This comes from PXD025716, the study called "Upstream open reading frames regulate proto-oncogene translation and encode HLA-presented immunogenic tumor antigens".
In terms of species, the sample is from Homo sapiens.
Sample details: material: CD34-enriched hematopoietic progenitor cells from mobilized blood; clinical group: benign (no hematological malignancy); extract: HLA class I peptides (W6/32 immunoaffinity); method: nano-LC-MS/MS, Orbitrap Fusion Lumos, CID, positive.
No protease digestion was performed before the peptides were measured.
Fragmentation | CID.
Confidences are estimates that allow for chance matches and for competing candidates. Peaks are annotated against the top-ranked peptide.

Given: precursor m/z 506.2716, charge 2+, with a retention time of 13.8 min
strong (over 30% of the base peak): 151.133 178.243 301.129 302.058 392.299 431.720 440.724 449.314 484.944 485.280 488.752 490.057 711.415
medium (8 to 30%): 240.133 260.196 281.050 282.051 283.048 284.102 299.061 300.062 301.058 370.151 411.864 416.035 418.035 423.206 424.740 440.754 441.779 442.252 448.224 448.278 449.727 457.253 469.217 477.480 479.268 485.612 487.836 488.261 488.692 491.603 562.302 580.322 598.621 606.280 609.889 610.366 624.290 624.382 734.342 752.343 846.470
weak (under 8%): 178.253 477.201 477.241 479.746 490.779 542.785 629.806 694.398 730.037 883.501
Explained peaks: 260.196: y2 | 624.382: y5 | 711.415: y6 | 424.740: y7++ | 301.129: b2 | 624.290: b5 | 752.343: b6 | 440.724: b7++ | 370.151: b3-H2O | 469.217: b4-H2O | 606.280: b5-H2O | 734.342: b6-H2O | 431.720: b7-H2O++
ID: YHSVHQKL (99%)
Elemental formula: C46H70N14O12
Calculated mass: 1010.5298 Da
Matched intensity: 30%
Backbone bonds with an ion: 6 of 7
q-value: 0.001
Protein: BBSome complex member BBS2 (BBS2, Q9BXC9)
Position in protein: 603-610
Taxon: Homo sapiens
Neutral mass: 1010.529 Da